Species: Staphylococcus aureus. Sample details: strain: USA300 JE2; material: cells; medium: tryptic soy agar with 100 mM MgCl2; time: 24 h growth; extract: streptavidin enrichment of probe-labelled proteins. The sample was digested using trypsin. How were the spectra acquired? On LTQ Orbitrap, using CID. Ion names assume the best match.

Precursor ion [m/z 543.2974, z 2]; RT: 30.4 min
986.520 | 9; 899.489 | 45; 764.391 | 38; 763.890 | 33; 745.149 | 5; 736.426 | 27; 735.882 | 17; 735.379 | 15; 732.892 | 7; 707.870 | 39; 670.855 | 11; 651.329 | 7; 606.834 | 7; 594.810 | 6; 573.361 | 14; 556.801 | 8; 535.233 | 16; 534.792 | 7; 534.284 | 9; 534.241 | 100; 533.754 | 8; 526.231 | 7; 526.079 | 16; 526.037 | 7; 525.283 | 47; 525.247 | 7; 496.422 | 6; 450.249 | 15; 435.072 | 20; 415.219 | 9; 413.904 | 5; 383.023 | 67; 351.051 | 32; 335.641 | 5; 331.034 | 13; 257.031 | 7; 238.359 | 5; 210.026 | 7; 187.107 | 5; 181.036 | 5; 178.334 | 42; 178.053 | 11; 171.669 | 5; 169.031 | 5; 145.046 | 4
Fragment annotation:
573.361	y(5)
736.426	y(6) +Y
899.489	y(7) +Y
450.249	y(7)²⁺
986.520	y(8) +S
187.107	b(2) +VS
Candidates:
#1 VSYYIDVVK [high, 98%]
Formula: C52H80N10O15
Theoretical neutral mass: 1084.5805 Da
Intensity explained: 15%
Bond coverage: 4 of 8
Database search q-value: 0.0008